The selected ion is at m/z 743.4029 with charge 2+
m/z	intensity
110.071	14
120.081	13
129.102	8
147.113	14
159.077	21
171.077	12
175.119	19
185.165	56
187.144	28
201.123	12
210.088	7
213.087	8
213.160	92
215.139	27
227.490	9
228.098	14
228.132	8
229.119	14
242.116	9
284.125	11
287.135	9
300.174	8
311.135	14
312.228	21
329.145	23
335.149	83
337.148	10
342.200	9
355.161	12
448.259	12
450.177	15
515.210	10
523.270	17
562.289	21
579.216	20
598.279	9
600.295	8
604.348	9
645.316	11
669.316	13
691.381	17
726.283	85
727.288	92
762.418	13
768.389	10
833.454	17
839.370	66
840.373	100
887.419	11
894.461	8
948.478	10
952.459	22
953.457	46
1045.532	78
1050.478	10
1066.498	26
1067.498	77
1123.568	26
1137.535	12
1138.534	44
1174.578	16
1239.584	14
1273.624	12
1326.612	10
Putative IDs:
1. VLVEPDAASGVAVMK - 99%
Molecular formula: C65H112N16O21S; Calculated mass: 1484.7909 Da; Mass error: +0.3 ppm; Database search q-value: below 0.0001; Precursor neutral mass: 1484.791 Da
Marked peaks:
b2 213.16
y11 1045.53
a2 185.17
b3 312.23
y11++ 523.27
y7 691.38
y9 833.45
y12 1174.58
y1 147.11
y8 762.42
y4 448.26
int(PDAA) 355.16
int(PDA) 284.13
y10 948.48
y6 604.35
int(AASG) 287.14
int(LVE) 342.20
int(GVA) 228.13
y1-H2O 129.10
Probable second peptide in the scan: ASSTANLIFEDC(+57.02)R, charge 2, m/z 742.34; its peaks: b2 159.08, y1 175.12, y2 335.15, y3 450.18, y4 579.22, b7 645.32, y5 726.28, y6 839.37, y7 952.46, y8 1066.50, y9 1137.54

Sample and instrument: Source organism: Bos taurus. Experimental condition: strain: Holstein; material: rumen epithelium. Peptides were generated by digestion with trypsin. Fragment spectra were generated by HCD and measured on Q Exactive HF.